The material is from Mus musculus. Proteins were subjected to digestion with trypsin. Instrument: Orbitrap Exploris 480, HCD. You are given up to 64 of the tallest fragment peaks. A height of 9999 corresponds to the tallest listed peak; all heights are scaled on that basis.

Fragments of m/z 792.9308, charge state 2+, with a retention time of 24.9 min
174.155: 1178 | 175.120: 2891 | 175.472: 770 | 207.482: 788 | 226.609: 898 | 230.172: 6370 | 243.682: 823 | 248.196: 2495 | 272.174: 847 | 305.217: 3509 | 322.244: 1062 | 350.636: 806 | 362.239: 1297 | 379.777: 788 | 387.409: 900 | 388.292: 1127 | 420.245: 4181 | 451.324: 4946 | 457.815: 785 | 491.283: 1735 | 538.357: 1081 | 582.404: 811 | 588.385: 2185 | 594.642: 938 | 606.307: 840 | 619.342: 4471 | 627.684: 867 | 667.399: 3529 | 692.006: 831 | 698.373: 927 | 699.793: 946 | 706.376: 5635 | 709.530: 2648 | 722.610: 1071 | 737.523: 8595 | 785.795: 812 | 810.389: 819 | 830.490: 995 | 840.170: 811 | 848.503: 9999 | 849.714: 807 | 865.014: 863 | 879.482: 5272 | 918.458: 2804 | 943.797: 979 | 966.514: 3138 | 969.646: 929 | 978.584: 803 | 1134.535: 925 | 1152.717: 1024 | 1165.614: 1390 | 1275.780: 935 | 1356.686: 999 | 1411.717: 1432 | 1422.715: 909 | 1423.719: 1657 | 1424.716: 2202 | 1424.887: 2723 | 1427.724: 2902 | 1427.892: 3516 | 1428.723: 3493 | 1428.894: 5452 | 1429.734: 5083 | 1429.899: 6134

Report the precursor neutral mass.
1583.847 Da, where the mass equals 2 times (m/z − 1.00728).

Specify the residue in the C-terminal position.
K = lysine.

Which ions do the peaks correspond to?
451.32 (y1 +K[TMTpro]), 538.36 (y2 +S), 667.40 (y3 +E), 879.48 (y5 +PD), 966.51 (y6 +S), 1165.61 (y8 +AQ), 420.25 (b1 +[TMTpro]-D), 491.28 (b2 +A), 619.34 (b3 +Q), 706.38 (b4 +S), 918.46 (b6 +PD), 1134.54 (b8 +ES), 305.22 (intact tag)

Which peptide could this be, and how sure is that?
[TMTpro]-DAQSPDESK[TMTpro]
Confidence in the match: 0.99

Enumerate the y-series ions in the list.
y1, y2, y3, y5, y6 and y8.

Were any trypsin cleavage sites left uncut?
There are none.

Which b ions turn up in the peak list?
b1, b2, b3, b4, b6 and b8.

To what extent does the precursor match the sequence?
The mass error is +11.5 ppm, as the calculated m/z is 792.9217.